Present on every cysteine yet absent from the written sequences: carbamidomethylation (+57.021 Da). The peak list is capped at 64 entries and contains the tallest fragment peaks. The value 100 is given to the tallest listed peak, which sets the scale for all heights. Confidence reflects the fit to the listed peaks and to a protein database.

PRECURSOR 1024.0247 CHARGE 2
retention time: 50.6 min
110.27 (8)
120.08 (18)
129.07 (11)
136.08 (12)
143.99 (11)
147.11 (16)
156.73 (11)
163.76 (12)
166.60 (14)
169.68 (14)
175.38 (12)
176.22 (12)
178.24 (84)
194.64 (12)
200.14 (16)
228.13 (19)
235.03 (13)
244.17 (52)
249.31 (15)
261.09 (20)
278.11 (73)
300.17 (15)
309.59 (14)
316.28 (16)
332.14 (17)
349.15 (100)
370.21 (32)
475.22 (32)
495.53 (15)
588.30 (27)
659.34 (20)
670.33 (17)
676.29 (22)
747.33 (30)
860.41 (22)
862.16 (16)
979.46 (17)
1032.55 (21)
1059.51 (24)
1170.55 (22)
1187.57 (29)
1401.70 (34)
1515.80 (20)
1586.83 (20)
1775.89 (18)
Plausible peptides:
1. YNALALTLQAQIAGEDMPK - 99%
Mods: none
Elemental formula: C90H147N23O29S
Intensity explained: 46%
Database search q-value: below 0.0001
Precursor neutral mass: 2046.035 Da
Stretches of unproven order: Y1-N2, L4-L6, T7-L8, A10-Q11, G14-M17
Fragment matches:
110.27 (8) ?
120.08 (18) ?
129.07 (11) ?
136.08 (12) imm. Y
143.99 (11) ?
147.11 (16) y1
156.73 (11) ?
163.76 (12) ?
166.60 (14) ?
169.68 (14) ?
175.38 (12) ?
176.22 (12) ?
178.24 (84) ?
194.64 (12) ?
200.14 (16) ?
228.13 (19) ?
235.03 (13) ?
244.17 (52) y2
249.31 (15) ?
261.09 (20) b2-17
278.11 (73) b2
300.17 (15) ?
309.59 (14) ?
316.28 (16) ?
332.14 (17) ?
349.15 (100) b3
370.21 (32) internal NALA
475.22 (32) ?
495.53 (15) ?
588.30 (27) ?
659.34 (20) ?
670.33 (17) ?
676.29 (22) y6
747.33 (30) y7
860.41 (22) y8
862.16 (16) ?
979.46 (17) ?
1032.55 (21) ?
1059.51 (24) y10
1170.55 (22) y11-17
1187.57 (29) y11
1401.70 (34) y13
1515.80 (20) ?
1586.83 (20) ?
1775.89 (18) ?

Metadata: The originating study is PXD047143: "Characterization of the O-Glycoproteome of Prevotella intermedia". Species sampled: Prevotella intermedia ATCC 25611 = DSM 20706. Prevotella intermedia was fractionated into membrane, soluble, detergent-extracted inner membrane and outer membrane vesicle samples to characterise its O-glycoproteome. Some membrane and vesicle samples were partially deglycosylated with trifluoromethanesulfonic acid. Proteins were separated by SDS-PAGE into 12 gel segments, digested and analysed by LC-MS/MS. Conditions of this sample: strain: ATCC 25611. Digest: trypsin. Acquired on Orbitrap Fusion Lumos.